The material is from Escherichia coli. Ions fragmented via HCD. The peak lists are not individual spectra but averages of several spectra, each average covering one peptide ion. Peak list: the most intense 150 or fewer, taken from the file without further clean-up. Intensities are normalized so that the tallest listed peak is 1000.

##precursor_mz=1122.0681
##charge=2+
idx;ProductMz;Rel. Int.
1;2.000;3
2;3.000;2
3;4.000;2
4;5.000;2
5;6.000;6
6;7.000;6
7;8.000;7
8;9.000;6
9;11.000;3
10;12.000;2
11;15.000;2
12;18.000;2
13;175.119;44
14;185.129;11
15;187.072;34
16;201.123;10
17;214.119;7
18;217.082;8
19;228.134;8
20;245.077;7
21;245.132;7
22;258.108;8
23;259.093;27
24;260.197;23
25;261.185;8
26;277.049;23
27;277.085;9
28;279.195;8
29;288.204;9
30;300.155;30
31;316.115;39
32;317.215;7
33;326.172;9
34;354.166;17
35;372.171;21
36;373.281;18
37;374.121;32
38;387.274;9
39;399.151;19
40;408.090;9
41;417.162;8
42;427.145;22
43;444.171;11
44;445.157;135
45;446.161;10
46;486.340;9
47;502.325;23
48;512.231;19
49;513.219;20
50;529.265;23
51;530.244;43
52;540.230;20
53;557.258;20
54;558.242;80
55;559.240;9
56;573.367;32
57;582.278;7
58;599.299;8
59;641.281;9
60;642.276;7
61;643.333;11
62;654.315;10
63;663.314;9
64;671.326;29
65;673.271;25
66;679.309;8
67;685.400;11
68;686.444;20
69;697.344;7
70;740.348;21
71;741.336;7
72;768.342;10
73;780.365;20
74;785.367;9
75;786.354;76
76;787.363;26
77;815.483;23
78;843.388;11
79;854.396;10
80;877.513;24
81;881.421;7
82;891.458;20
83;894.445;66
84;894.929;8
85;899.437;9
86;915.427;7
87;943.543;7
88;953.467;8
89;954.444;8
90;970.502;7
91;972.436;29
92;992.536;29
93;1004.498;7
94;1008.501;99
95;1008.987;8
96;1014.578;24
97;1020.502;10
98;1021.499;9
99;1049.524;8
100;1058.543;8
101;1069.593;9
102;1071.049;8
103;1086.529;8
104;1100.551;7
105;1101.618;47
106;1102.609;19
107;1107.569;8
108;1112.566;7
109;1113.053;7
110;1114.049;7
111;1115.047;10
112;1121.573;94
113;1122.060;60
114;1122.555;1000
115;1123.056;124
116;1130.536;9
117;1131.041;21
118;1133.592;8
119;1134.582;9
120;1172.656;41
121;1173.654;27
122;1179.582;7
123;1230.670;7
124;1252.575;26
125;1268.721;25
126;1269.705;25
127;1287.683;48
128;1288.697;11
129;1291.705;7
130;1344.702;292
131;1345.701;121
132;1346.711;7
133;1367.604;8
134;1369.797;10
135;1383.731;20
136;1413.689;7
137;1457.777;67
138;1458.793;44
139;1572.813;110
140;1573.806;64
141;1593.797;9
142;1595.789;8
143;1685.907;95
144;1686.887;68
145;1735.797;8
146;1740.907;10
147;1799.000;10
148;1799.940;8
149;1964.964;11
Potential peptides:
* ADEQ[+0.9840]ILDIGDASAQELAEILK	0.99
Modifications: deamidation on Q4 | Theoretical neutral mass: 2242.1216 Da | Share of listed intensity explained: 45% | Stretches of unproven order: A1-D2, L20-K21
Explained peaks: 185.129 -> internal LA; 187.072 -> b2; 217.082 -> internal DE-CO; 245.077 -> internal DE; 258.108 -> internal QE; 259.093 -> internal EQ[+0.9840]; 260.197 -> y2; 316.115 -> b3; 354.166 -> internal EQ[+0.9840]I-H2O; 372.171 -> internal EQ[+0.9840]I; 373.281 -> y3; 374.121 -> internal DEQ[+0.9840]; 417.162 -> a4; 427.145 -> b4-H2O; 445.157 -> b4; 446.161 -> b4 13C; 502.325 -> y4; 530.244 -> a5; 540.230 -> b5-H2O; 558.242 -> b5; 559.240 -> b5 13C; 573.367 -> y5; 643.333 -> a6; 671.326 -> b6; 686.444 -> y6; 768.342 -> b7-H2O; 786.354 -> b7; 787.363 -> b7 13C; 815.483 -> y7; 881.421 -> b8-H2O; 899.437 -> b8; 943.543 -> y8; 1014.578 -> y9; 1101.618 -> y10; 1102.609 -> y10 13C; 1122.060 -> precursor^2; 1172.656 -> y11; 1173.654 -> y11 13C; 1287.683 -> y12; 1288.697 -> y12 13C; 1344.702 -> y13; 1345.701 -> y13 13C; 1346.711 -> y13 13C2; 1457.777 -> y14; 1458.793 -> y14 13C; 1572.813 -> y15; 1573.806 -> y15 13C; 1685.907 -> y16; 1686.887 -> y16 13C